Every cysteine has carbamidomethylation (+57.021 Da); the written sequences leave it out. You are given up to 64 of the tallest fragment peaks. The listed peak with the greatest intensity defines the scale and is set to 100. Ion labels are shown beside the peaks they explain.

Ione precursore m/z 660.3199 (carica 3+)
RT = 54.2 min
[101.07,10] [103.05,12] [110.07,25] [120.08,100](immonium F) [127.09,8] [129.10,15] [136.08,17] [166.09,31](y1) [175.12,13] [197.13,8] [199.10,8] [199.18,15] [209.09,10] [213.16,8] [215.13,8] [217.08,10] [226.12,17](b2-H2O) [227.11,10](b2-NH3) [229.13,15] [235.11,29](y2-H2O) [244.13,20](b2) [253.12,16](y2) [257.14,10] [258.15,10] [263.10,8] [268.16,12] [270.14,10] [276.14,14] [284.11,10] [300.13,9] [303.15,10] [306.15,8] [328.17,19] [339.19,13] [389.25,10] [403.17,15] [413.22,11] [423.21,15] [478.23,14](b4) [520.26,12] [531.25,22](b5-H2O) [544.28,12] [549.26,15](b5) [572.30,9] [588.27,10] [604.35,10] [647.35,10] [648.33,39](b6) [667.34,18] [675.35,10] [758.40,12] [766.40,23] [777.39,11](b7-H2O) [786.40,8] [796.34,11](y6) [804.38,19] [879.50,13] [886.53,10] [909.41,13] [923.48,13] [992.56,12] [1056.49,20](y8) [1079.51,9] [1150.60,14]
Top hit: KDFSAVFQFLREEESF
Match confidence: 99%
Modified residues: none
Chemical formula: C92H131N21O28
Calculated mass: 1977.9472 Da
Mass error: -4.7 ppm
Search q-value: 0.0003
Source protein: 3-hydroxyisobutyrate dehydrogenase, mitochondrial (HIBADH, A0A5F9DKD5)
Residues: 409-424
Organism: Oryctolagus cuniculus
Precursor neutral mass: 1977.938 Da
Residues the ladder does not order: K1-D2, F3-S4, F7-Q8, F9-L10, R11-E14

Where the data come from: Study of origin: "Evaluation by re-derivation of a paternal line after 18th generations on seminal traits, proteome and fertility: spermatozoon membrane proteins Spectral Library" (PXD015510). The material is from Oryctolagus cuniculus cuniculus. The study asks whether 18 generations of selection for daily growth in a paternal rabbit line changed seminal traits, seminal plasma and sperm proteome, and fertility, comparing two groups re-derived from vitrified embryos. This dataset is the spectral library for spermatozoon membrane proteins, built from a pool of all membrane samples. Recorded for this sample: strain: paternal line R; material: spermatozoa. The peptides result from digestion with trypsin. MS/MS acquired on TripleTOF 5600.